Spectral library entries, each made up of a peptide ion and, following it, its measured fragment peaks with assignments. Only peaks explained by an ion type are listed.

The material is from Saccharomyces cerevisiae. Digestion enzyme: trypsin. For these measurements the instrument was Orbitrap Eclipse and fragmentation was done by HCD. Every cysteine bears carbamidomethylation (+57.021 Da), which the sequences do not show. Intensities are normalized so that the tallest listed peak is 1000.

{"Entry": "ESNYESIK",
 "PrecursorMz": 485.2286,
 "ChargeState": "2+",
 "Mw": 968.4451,
 "peaks": [[189.086,129,"a2+"],[199.070,322,"b2-H2O+"],[202.081,52,"int(SN)"],[217.081,69,"b2+"],[250.118,117,"int(NY-CO)"],[260.196,241,"y2+"],[278.113,78,"int(NY)"],[293.112,79,"int(YE)"],[313.113,502,"b3-H2O+"],[347.227,1000,"y3+"],[362.132,62,"int(YES-H2O)"],[380.144,62,"int(YES)"],[458.259,417,"y4-H2O+"],[476.177,253,"b4-H2O+"],[476.269,980,"y4+"],[621.323,54,"y5-H2O+"],[639.332,779,"y5+"],[736.348,297,"y6-NH3+"],[753.373,593,"y6+"],[823.384,71,"y7-NH3+"],[840.406,262,"y7+"]]}
Est. probability: 99%

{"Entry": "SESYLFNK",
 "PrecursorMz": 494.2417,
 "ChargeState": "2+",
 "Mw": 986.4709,
 "peaks": [[189.086,846,"a2+"],[199.071,36,"b2-H2O+"],[217.081,520,"b2+"],[223.107,98,"int(SY-CO)"],[244.128,82,"y2-NH3+"],[249.159,125,"int(YL-CO)"],[251.102,160,"int(SY)"],[261.155,359,"y2+"],[262.118,41,"int(FN)"],[277.154,65,"int(YL)"],[286.102,101,"b3-H2O+"],[304.113,112,"b3+"],[364.185,199,"int(SYL)"],[375.201,31,"int(LFN)"],[391.196,76,"y3-NH3+"],[408.223,405,"y3+"],[511.252,39,"int(SYLF)"],[521.306,327,"y4+"],[684.368,205,"y5+"],[753.393,53,"y6-H2O+"],[754.379,64,"y6-NH3+"],[771.399,1000,"y6+"],[882.430,50,"y7-H2O+"],[900.436,50,"y7+"]]}
Est. probability: 99%

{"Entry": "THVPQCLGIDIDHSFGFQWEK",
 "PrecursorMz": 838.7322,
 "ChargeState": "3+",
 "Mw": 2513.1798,
 "peaks": [[226.118,97,"int(PQ)"],[239.113,1000,"b2+"],[258.145,61,"y2-H2O+"],[320.170,65,"b3-H2O+"],[338.181,865,"b3+"],[386.148,115,"int(PQC)"],[462.234,99,"y3+"],[499.233,47,"int(PQCL)"],[583.279,51,"y9++"],[590.293,47,"y4+"],[669.339,63,"int(PQCLGI)"],[737.359,65,"y5+"],[794.383,83,"y6+"],[941.449,96,"y7+"],[976.443,46,"y16++"],[1028.484,165,"y8+"],[1031.970,63,"y17-NH3++"],[1079.996,52,"y18-H2O++"],[1080.508,99,"y18-NH3++"],[1089.010,737,"y18++"],[1121.540,67,"b10+"],[1138.545,171,"y19++"],[1165.542,134,"y9+"],[1393.656,65,"y11+"],[1508.676,87,"y12+"],[1678.773,96,"y14+"],[1791.881,48,"y15+"]]}
Est. probability: 99%